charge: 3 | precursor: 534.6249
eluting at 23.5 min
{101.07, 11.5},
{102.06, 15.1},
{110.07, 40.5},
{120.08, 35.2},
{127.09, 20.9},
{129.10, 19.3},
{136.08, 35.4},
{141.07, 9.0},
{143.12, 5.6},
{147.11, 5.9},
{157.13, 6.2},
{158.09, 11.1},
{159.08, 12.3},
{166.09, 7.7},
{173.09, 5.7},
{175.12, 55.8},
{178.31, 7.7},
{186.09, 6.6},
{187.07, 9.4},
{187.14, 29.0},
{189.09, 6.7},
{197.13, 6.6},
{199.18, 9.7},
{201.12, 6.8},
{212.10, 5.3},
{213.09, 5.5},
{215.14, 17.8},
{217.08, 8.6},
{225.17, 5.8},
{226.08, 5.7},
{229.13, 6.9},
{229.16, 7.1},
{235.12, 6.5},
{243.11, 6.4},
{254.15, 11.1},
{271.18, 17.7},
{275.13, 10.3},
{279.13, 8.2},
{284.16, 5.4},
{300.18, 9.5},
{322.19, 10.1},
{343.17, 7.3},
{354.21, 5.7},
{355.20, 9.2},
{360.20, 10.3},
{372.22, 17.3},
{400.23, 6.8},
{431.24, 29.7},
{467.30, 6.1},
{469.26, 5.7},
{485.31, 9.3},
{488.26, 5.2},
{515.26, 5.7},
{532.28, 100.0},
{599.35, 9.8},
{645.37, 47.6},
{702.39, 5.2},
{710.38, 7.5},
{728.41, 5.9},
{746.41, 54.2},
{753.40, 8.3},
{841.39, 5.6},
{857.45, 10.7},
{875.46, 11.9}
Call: VK(carb)TLNQETITANAR
ID confidence: 0.55
Alternative assignments: (carb)-VKTLNQETITANAR (0.35)
Taxon: Scylla paramamosain | Measured neutral mass: 1600.853 Da
Annotated peaks, taking the likeliest candidate: 532.28 y(5), 175.12 y(1), 746.41 y(7), 645.37 y(6), 431.24 y(4), 187.14 int TL-CO, 127.09 b(2)-H2O++, 215.14 int TL, 271.18 b(2), 372.22 b(3), 102.06 immonium E, 875.46 y(8), 101.07 immonium Q, 158.09 y(1)-NH3, 254.15 b(2)-NH3, 857.45 y(8)-H2O, 360.20 y(3), 599.35 b(5), 300.18 b(5)++, 485.31 b(4), 355.20 b(3)-NH3, 710.38 b(6)-NH3, 343.17 y(3)-NH3, 229.13 y(2)-NH3, 197.13 int TL-H2O, 186.09 int AN, 243.11 int NQ, 467.30 b(4)-H2O, 728.41 y(7)-H2O, 354.21 b(3)-H2O, 515.26 y(5)-NH3, 173.09 int TA

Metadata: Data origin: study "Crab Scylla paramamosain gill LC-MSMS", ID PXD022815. Sample: Scylla paramamosain. Protease used: trypsin. Tandem mass spectra were obtained on Orbitrap Fusion Lumos by means of HCD fragmentation.